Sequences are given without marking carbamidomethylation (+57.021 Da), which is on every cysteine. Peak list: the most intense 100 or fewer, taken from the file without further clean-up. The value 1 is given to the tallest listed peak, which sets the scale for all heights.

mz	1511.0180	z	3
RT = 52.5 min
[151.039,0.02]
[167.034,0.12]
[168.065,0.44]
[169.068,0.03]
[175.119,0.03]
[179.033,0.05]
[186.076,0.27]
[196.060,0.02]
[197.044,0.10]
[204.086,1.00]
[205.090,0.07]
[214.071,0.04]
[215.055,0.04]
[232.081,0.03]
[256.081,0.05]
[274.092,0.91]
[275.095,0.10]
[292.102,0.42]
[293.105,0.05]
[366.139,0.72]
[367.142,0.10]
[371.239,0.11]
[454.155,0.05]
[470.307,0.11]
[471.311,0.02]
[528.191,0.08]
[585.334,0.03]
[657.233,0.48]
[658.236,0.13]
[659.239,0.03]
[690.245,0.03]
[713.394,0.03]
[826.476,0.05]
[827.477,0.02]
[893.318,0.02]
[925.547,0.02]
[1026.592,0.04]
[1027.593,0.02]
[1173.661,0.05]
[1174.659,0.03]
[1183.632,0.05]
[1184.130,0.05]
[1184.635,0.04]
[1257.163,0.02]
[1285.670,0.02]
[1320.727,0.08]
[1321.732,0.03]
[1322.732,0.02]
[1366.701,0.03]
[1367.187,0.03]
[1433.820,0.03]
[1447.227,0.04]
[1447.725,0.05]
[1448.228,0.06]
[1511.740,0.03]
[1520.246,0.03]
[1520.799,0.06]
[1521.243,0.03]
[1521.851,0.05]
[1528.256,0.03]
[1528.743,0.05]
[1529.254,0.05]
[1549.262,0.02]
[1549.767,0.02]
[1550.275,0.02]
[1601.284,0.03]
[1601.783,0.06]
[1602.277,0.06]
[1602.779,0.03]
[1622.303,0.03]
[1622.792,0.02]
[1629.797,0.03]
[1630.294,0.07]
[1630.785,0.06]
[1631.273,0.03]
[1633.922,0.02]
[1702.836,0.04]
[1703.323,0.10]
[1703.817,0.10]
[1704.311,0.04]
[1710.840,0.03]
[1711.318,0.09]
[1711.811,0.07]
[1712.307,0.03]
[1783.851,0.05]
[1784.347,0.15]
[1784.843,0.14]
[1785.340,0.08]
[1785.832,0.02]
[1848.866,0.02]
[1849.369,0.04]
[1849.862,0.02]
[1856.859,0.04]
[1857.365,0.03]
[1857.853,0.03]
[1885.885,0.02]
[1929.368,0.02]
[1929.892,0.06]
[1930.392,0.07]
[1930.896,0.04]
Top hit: VSNQTLSLFFTVLQDVPVR plus an N-glycan near 2368 Da; its composition is open 0.90
Ions assigned:
* 204.086 = ox HexNAc
* 274.092 = ox NeuAc-H2O
* 366.139 = ox HexHexNAc
* 657.233 = ox HexHexNAcNeuAc
* 168.065 = ox HexNAc-2H2O
* 292.102 = ox NeuAc
* 186.076 = ox HexNAc-H2O
* 658.236 = ox HexHexNAcNeuAc 13C
* 371.239 = y3
* 470.307 = y4
* 367.142 = ox HexHexNAc 13C
* 275.095 = ox NeuAc-H2O 13C
* 1320.727 = y11
* 528.191 = ox Hex2HexNAc
* 205.090 = ox HexNAc 13C
* 1448.228 = Y4++ 13C2
* 826.476 = y7
* 1447.725 = Y4++ 13C
* 1183.632 = Y1++
* 1184.130 = Y1++ 13C
* 1173.661 = y10
* 293.105 = ox NeuAc 13C
* 1184.635 = Y1++ 13C2
* 1447.227 = Y4++
* 1026.592 = y9
* 1321.732 = y11 13C
* 713.394 = y6
* 175.119 = y1
* 1433.820 = y12
* 1174.659 = y10 13C
* 659.239 = ox HexHexNAcNeuAc 13C2
* 585.334 = y5
* 1528.256 = Y5++
* 169.068 = ox HexNAc-2H2O 13C
* 925.547 = y8
* 471.311 = y4 13C
* 827.477 = y7 13C
* 1633.922 = y14
* 1027.593 = y9 13C
* 1322.732 = y11 13C2

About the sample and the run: Experimental condition: material: plasma. The peptides come from proteins digested with trypsin. Fragmentation was carried out by HCD.